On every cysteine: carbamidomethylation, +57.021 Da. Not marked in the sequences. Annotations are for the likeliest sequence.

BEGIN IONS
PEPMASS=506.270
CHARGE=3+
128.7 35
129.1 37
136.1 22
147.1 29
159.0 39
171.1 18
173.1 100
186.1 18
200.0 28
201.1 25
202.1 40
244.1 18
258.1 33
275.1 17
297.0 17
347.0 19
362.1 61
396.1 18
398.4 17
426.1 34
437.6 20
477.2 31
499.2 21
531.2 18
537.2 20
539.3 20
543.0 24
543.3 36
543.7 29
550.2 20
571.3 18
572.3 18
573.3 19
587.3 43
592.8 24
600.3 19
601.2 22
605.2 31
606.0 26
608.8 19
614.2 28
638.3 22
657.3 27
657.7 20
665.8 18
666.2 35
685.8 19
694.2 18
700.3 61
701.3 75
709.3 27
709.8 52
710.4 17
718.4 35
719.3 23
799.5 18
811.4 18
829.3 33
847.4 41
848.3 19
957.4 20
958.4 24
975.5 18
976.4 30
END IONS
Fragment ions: 362.1 = y3, 709.8 = y12^2+, 847.4 = y7, 159.0 = a2, 129.1 = y1-18, 666.2 = y11^2+, 718.4 = y6, 477.2 = y4, 605.2 = y5, 147.1 = y1, 957.4 = y8-18, 608.8 = y10^2+, 685.8 = b12^2+, 848.3 = y7 M+1, 799.5 = b7, 975.5 = y8, 275.1 = y2
Rank 1: VSNLQQELKDSQK
How sure: 99%
Could also be: none
Modifications: none
Monoisotopic mass: 1515.7893 Da
Explained intensity: 29%
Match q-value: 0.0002
Source protein: Alanine--tRNA ligase (alaS, Q10VG8)
Residues: 729-741
Species: Trichodesmium erythraeum
Residues the ladder does not order: L4-Q5

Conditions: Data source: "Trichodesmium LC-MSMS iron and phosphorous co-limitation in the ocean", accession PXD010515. Taxonomy: Trichodesmium erythraeum IMS101. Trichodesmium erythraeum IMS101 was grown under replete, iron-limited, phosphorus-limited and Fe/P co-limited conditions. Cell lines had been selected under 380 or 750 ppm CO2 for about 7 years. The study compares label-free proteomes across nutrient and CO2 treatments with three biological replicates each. Conditions of this sample: strain: IMS101. Cleaved with trypsin. Data acquired on Orbitrap Fusion. Expect fragment mass errors of up to 0.5 m/z.